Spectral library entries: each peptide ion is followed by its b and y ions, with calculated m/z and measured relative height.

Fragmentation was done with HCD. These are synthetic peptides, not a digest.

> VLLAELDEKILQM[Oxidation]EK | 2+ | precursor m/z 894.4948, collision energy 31
147.113 17 y1
213.160 100 b2
326.244 44 b3
397.281 22 b4
423.191 28 y3
526.324 22 b5
551.249 22 y4
631.837 6 y10 2+
639.408 6 b6
664.333 39 y5
696.358 17 y11 2+
731.877 33 y12 2+
754.435 6 b7
756.921 6 b13 2+
777.417 22 y6
788.419 67 y13 2+
844.961 17 y14 2+
883.477 17 b8
905.512 17 y7
1034.555 22 y8
1124.656 11 b10
1149.582 44 y9
1237.740 11 b11
1262.666 33 y10
1391.709 28 y11
1462.746 22 y12
1512.834 6 b13
1575.830 11 y13

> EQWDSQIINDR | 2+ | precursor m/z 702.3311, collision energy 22
175.119 9 y1
258.108 61 b2
290.146 18 y2
404.189 91 y3
444.188 10 b3
517.273 100 y4
559.215 5 b4
573.781 40 y9 2+
630.357 59 y5
637.810 5 y10 2+
646.247 5 b5
758.416 28 y6
774.305 6 b6
845.448 48 y7
887.389 12 b7
960.474 56 y8
1000.473 7 b8
1146.554 72 y9

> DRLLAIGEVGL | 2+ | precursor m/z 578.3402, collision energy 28
132.102 18 y1
189.123 58 y2
272.135 2 b2
288.192 24 y3
341.716 1 b6 2+
370.227 4 b7 2+
385.219 1 b3
434.748 11 b8 2+
474.256 5 y5
484.282 3 b9 2+
498.303 10 b4
512.793 2 b10 2+
569.341 23 b5
587.340 3 y6
658.377 2 y7
682.425 41 b6
739.446 14 b7
868.489 100 b8
967.557 48 b9
1024.579 19 b10

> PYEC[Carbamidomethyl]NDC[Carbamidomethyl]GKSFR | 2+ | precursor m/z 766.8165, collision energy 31
175.119 22 y1
261.123 77 b2
322.187 13 y2
377.687 2 y6 2+
390.166 47 b3
409.219 51 y3
492.222 3 y8 2+
537.314 8 y4
550.197 10 b4
572.237 28 y9 2+
594.336 27 y5
636.758 60 y10 2+
664.240 5 b5
718.290 70 y11 2+
754.366 75 y6
779.266 22 b6
869.393 29 y7
939.297 2 b7
983.436 46 y8
1124.414 9 b9
1143.467 89 y9
1272.510 100 y10
1358.514 3 b11
1435.573 32 y11

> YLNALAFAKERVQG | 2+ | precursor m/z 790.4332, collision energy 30
204.098 3 y2
277.155 26 b2
303.166 3 y3
391.198 41 b3
459.267 12 y4
462.235 39 b4
467.759 2 y8 2+
503.277 7 y9 2+
559.819 9 y10 2+
575.319 9 b5
588.310 18 y5
595.338 13 y11 2+
639.354 9 b11 2+
646.356 6 b6
652.359 49 y12 2+
688.888 9 b12 2+
708.902 16 y13 2+
716.405 23 y6
752.917 10 b13 2+
787.442 43 y7
793.424 3 b7
864.461 2 b8
934.510 70 y8
1005.548 100 y9
1118.632 41 y10
1121.599 2 b10
1189.669 13 y11
1303.712 22 y12

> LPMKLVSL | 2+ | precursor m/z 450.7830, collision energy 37
132.102 67 y1
211.144 15 b2
219.134 100 y2
292.185 6 b5 2+
318.202 4 y3
342.185 4 b3
385.236 4 b7 2+
394.241 49 y7 2+
431.286 4 y4
470.280 98 b4
559.381 34 y5
583.364 11 b5
682.432 5 b6
690.422 38 y6
769.464 4 b7
787.475 13 y7

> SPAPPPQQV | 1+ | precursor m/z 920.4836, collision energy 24
353.182 1 b4
450.235 2 b5
471.256 2 y4
568.309 12 y5
665.362 100 y6
675.346 3 b7
736.399 16 y7
803.405 4 b8

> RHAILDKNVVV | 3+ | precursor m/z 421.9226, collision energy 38
118.086 39 y1
147.587 22 b2 2+
183.106 19 b3 2+
217.155 8 y2
239.648 10 b4 2+
294.167 58 b2
353.703 8 b6 2+
365.204 100 b3
417.751 10 b7 2+
430.266 5 y4
474.772 25 b8 2+
478.288 52 b4
524.307 4 b9 2+
591.373 19 b5
706.399 42 b6
834.494 9 b7
948.537 4 b8

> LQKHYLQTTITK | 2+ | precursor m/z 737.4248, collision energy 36
147.113 54 y1
242.150 64 b2
248.160 100 y2
361.245 32 y3
370.245 7 b3
462.292 9 y4
484.277 8 y8 2+
552.806 25 y9 2+
557.306 9 b9 2+
563.340 26 y5
616.854 11 y10 2+
670.367 30 b5
691.398 26 y6
783.451 23 b6
804.483 42 y7
911.510 17 b7
967.546 88 y8
1104.605 67 y9
1113.605 8 b9
1232.700 21 y10

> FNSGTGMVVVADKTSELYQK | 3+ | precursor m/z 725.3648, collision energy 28
147.113 8 y1
262.119 49 b2
275.171 7 y2
349.151 8 b3
438.235 7 y3
498.772 4 y8 2+
551.319 3 y4
591.804 6 y10 2+
641.338 7 y11 2+
690.872 13 y12 2+
704.350 3 b14 2+
740.406 14 y13 2+
767.393 7 y6
805.927 6 y14 2+
834.437 45 y15 2+
868.441 11 y7
884.961 25 y16 2+
913.472 42 y17 2+
956.988 100 y18 2+
996.536 8 y8
1014.009 24 y19 2+
1014.491 28 b19 2+
1111.563 7 y9
1182.600 14 y10
1281.668 14 y11
1380.737 13 y12
1479.805 1 y13

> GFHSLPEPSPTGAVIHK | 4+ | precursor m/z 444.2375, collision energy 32
147.113 13 y1
199.132 1 y3 2+
248.666 4 y4 2+
274.833 3 y8 3+
284.172 43 y2
312.695 3 y6 2+
320.166 26 b6 2+
336.194 17 y10 3+
342.156 22 b3
363.219 3 y7 2+
384.687 4 b7 2+
397.256 30 y3
411.745 100 y8 2+
429.188 30 b4
455.261 16 y9 2+
503.788 32 y10 2+
525.256 16 b10 2+
542.272 37 b5
543.279 11 b16 3+
567.361 8 y5
624.383 44 y6
639.325 6 b6
725.430 35 y7
768.367 10 b7
822.483 52 y8
909.515 15 y9
1006.568 2 y10

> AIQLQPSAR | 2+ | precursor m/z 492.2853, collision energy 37
175.119 17 y1
185.128 22 b2
215.624 4 y4 2+
246.156 3 y2
313.187 29 b3
333.188 5 y3
426.271 2 b4
430.241 100 y4
558.299 37 y5
671.383 57 y6
799.442 45 y7

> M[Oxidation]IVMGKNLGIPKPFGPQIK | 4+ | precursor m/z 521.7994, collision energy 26
147.113 9 y1
260.197 3 y2
261.127 12 b2
360.195 15 b3
393.729 16 y7 2+
457.777 2 y8 2+
491.236 3 b4
506.303 100 y9 2+
531.987 12 y15 3+
537.296 3 b10 2+
542.330 3 y5
548.257 2 b5
562.845 4 y10 2+
575.668 47 y16 3+
591.356 32 y11 2+
608.690 81 y17 3+
646.385 9 y18 3+
647.898 12 y12 2+
676.352 5 b6
704.919 7 y13 2+
786.451 21 y7
790.395 7 b7
797.477 9 y15 2+
1011.599 2 y9

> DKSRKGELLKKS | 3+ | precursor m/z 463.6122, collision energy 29
106.050 88 y1
234.145 56 y2
244.129 20 b2
308.182 12 b5 2+
336.693 8 b6 2+
362.240 8 y3
401.214 24 b7 2+
457.756 16 b8 2+
475.324 8 y4
514.298 44 b9 2+
573.354 100 y10 2+
578.346 88 b10 2+
642.393 40 b11 2+
801.421 8 b7
914.505 8 b8
1027.589 20 b9